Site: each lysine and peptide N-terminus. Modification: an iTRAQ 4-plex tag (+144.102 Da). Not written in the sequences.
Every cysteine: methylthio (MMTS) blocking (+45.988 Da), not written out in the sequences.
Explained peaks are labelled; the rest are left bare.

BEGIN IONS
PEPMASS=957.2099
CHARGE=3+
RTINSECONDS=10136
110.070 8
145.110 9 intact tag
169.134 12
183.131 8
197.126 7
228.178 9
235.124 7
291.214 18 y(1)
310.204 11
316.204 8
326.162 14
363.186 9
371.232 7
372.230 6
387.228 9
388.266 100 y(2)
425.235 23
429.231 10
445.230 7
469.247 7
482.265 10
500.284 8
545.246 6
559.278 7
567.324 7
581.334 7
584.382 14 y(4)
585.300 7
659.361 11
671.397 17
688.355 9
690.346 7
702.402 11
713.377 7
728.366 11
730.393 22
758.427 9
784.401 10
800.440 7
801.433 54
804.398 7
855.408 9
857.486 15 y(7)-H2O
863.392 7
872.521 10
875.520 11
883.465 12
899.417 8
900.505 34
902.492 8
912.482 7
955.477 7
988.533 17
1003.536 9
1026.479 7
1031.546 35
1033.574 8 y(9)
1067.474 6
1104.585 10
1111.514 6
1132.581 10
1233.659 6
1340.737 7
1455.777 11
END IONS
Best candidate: GPPFAVM(+15.99)PNIKPIVAGTGFSPVPK (60%); else anything else (40%)
Precursor neutral mass: 2868.608 Da

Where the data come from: Sample origin: Acidithiobacillus ferrooxidans ATCC 53993. Enzymatic digestion was performed using trypsin. The measurements were made on TripleTOF 5600.